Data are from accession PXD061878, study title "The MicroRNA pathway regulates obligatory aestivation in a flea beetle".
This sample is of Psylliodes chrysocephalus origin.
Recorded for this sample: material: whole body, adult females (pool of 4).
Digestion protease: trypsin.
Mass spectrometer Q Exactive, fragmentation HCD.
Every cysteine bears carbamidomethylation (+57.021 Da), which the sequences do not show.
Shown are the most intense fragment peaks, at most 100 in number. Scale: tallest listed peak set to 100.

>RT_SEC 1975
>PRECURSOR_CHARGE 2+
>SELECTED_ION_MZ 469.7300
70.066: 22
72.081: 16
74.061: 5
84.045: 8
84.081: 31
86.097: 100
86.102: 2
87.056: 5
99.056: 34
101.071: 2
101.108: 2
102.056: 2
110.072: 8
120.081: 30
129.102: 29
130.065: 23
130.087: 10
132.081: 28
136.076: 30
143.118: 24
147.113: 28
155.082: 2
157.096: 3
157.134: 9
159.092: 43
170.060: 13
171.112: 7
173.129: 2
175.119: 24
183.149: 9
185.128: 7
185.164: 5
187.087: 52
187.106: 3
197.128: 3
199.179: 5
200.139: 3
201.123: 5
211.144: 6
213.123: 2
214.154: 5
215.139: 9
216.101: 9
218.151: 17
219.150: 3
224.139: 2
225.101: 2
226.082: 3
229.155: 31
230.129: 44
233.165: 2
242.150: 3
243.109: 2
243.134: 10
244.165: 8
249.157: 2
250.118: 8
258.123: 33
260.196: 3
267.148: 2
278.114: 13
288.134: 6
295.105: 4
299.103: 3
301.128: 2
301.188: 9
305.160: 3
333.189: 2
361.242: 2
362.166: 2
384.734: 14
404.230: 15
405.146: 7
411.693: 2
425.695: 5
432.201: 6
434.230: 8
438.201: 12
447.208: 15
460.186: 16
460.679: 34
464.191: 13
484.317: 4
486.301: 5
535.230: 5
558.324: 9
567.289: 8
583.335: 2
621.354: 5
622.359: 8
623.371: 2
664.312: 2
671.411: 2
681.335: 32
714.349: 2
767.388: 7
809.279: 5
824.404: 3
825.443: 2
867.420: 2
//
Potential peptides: {"AWNYWAK": "99%"}
Monoisotopic mass: 937.4446 Da; Mass error: +0.9 ppm; Share of listed intensity explained: 32%; Bonds covered: 6 of 6; Protein match: Peptidase C1A papain C-terminal domain-containing protein (PSYICH_LOCUS11231, A0A9P0GID6); Precursor neutral mass: 937.445 Da
Labelled peaks: imm. K-NH3 = 84.08, imm. N = 87.06, imm. K = 101.11, y_1-H2O = 129.10, y_1-NH3 = 130.09, imm. Y = 136.08, y_1 = 147.11, imm. W = 159.09, y_2-H2O = 200.14, y_2-NH3 = 201.12, y_2 = 218.15, a_2 = 230.13, b_2 = 258.12, y_3 = 404.23, y_6-NH3(2+) = 425.70, WNY internal = 464.19, b_4 = 535.23, y_4 = 567.29, y_5-NH3 = 664.31, y_5 = 681.34, y_6 = 867.42